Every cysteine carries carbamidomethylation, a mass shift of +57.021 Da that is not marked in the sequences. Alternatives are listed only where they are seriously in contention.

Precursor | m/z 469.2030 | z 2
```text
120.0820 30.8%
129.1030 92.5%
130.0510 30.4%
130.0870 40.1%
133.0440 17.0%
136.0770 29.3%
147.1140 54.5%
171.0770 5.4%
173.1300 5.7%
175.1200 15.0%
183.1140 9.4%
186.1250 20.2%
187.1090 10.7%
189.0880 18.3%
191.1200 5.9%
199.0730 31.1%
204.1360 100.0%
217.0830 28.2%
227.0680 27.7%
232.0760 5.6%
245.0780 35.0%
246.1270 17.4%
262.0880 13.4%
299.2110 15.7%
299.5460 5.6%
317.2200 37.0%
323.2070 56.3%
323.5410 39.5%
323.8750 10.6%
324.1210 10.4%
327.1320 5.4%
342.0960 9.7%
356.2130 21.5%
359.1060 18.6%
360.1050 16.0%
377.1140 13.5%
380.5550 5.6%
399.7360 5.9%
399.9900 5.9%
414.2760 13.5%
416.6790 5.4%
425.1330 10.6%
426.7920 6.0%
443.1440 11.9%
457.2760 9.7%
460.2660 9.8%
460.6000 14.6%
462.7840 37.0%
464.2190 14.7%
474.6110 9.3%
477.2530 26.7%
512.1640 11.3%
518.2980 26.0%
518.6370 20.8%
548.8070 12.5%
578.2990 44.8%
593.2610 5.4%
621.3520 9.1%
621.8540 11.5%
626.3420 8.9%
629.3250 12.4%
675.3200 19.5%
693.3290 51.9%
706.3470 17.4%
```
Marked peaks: 204.1360 = y2, 129.1030 = y1-H2O, 147.1140 = y1, 693.3290 = y6, 578.2990 = y5, 130.0870 = y1-NH3, 317.2200 = y3, 245.0780 = b2, 217.0830 = a2, 227.0680 = b2-H2O, 477.2530 = y4, 186.1250 = y2-H2O, 675.3200 = y6-H2O, 359.1060 = internal DTC-H2O, 133.0440 = immonium C(cam), 360.1050 = b3, 299.2110 = y3-H2O, 377.1140 = internal DTC, 443.1440 = b4-H2O, 187.1090 = y2-NH3, 342.0960 = b3-H2O
Possible sequences: {"(+27.99)-SEDTCIGK": "60%", "S(+27.99)EDTCIGK": "25%"}
These differ only in where the modification sits.
Precursor neutral mass: 936.391 Da

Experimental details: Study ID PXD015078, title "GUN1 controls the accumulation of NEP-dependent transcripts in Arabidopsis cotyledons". The sample was taken from Arabidopsis thaliana. Recorded for this sample: strain: Col-0; genotype: wild type; material: seedlings (cotyledons); treatment: lincomycin; time: 6 days after sowing; extract: soluble protein fraction. Proteolytic enzyme: trypsin. The instrument used was Q Exactive.